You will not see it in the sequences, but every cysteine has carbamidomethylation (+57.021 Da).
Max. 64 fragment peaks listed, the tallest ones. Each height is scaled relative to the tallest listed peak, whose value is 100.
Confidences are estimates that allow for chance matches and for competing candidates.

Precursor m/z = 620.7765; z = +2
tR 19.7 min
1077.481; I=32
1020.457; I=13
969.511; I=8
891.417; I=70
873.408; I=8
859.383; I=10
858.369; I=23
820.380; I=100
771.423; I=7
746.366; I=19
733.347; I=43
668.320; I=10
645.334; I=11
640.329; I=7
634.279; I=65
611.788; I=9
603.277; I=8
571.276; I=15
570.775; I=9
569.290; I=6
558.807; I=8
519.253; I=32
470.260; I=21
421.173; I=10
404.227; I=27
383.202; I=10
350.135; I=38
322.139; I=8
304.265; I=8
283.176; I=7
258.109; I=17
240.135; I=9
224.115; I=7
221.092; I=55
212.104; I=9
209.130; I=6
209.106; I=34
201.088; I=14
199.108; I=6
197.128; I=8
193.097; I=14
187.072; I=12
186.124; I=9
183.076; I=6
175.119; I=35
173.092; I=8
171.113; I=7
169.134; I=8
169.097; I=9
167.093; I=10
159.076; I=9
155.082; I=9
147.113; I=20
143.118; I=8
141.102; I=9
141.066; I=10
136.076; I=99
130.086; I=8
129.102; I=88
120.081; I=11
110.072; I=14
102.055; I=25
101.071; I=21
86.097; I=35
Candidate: YGEASVDDTQR - high
Theoretical neutral mass: 1239.5368 Da | Intensity explained: 60% | Source protein: Transmembrane protein (TGGT1_226380, S7W5P1) | Taxon: Toxoplasma gondii | Stretches of unproven order: T9-Q10
Fragment ions:
y1+	175.119
y3+	404.227
y4+	519.253
y5+	634.279
y6+	733.347
y7+	820.380
y8+	891.417
y9+	1020.457
y10+	1077.481
b2+	221.092
b3+	350.135
b4+	421.173
y8-H2O+	873.408
a2+	193.097
a3+	322.139
internal AS-H2O	141.066
internal AS	159.076
internal EA-CO	173.092
internal EA-H2O	183.076
internal GE	187.072
internal EA	201.088
internal GEA	258.109
imm Q	101.071
imm E	102.055
imm Y	136.076

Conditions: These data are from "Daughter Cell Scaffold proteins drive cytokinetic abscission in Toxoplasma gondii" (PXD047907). Species: Toxoplasma gondii GT1. Sample conditions: material: tachyzoites. Protein cleavage by trypsin. The spectra were recorded on Q Exactive.